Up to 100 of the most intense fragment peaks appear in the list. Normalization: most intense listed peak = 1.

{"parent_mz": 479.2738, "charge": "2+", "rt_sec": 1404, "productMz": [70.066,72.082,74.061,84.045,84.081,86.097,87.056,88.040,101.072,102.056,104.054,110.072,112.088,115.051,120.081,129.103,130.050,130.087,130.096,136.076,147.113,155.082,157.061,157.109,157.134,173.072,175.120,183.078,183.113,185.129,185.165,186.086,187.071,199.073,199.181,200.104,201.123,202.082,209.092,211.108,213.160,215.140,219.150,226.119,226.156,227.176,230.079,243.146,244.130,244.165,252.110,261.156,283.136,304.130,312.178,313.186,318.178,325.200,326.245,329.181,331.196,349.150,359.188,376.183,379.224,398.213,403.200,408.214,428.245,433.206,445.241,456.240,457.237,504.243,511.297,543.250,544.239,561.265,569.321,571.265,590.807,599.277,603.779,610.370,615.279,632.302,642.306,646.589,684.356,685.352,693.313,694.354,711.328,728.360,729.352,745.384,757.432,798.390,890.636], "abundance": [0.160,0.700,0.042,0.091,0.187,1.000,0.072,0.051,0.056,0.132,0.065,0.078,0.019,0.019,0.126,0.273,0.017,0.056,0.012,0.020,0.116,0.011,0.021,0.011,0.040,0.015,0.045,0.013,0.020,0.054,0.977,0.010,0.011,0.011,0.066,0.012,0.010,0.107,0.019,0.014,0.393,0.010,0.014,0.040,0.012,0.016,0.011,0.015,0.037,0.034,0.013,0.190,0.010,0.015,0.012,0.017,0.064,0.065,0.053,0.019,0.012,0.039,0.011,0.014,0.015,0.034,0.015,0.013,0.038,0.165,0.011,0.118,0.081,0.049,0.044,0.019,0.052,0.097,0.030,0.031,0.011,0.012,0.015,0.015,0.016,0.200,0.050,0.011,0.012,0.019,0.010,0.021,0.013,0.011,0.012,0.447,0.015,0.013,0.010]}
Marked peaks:
mz,ion
147.11,y(1) +K
261.16,y(2) +N
376.18,y(3) +D
433.21,y(4) +G
561.27,y(5) +Q
632.30,y(6) +A
745.38,y(7) +L
213.16,b(2) +VI
326.25,b(3) +L
129.10,y(1)-H2O
130.09,y(1)-NH3
243.15,y(2)-H2O
244.13,y(2)-NH3
543.25,y(5)-H2O
544.24,y(5)-NH3
615.28,y(6)-NH3
728.36,y(7)-NH3
185.17,a(2)
157.13,int LA-CO
185.13,int LA
186.09,int QG
199.18,int IL-CO
200.10,int AQ
202.08,int DN-CO
227.18,int IL
230.08,int DN
313.19,int LAQ
72.08,immonium V
84.05,immonium Q-NH3
84.08,immonium K-NH3
86.10,immonium L/I
87.06,immonium N
88.04,immonium D
101.07,immonium Q
Best hit: VILAQGDNK
ID confidence: 0.99
Other candidates: none
Modifications: none
Formula: C41H72N12O14
Theoretical neutral mass: 956.5291 Da
Precursor error: +4.1 ppm
Share of listed intensity explained: 74%
Bonds covered: 7 of 8
Taxon: Homo sapiens
Measured neutral mass: 956.533 Da

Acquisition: Origin (species): Homo sapiens. The sample: method: label-free. Digest: trypsin. Fragmentation type: HCD.